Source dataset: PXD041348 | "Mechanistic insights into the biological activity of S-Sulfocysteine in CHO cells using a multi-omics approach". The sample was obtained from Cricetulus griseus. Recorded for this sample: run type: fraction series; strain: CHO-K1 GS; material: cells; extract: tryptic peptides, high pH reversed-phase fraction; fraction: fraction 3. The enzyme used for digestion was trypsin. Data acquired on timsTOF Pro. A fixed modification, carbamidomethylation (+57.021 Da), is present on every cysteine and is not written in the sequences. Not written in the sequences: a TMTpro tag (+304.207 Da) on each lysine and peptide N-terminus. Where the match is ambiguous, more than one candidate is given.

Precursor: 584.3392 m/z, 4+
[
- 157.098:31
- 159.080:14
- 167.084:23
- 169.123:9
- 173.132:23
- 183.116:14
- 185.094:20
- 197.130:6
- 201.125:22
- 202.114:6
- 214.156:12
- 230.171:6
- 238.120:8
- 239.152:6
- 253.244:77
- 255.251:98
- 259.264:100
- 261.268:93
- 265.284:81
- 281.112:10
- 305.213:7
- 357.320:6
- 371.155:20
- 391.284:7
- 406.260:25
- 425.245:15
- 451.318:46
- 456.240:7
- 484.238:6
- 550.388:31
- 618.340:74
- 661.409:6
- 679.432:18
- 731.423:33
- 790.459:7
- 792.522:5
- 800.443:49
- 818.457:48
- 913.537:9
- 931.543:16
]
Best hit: TPDLSIQLPSADLEVK
Confidence in the match: very strong
Alternatives: none
Modifications: only the fixed ones
Formula: C92[13C]14H178N20[15N]4O33
Monoisotopic mass: 2333.3339 Da
Precursor mass error: -2.7 ppm
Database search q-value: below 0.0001
Measured neutral mass: 2333.328 Da
Labelled peaks: 305.21 is whole tag; 371.16 is internal-PSAD; 406.26 is b1; 451.32 is y1; 484.24 is internal-PSADL; 550.39 is y2; 618.34 is b3; 661.41 is y3-H2O; 679.43 is y3; 731.42 is b4; 790.46 is a5; 792.52 is y4; 800.44 is b5-H2O; 818.46 is b5; 913.54 is b6-H2O; 931.54 is b6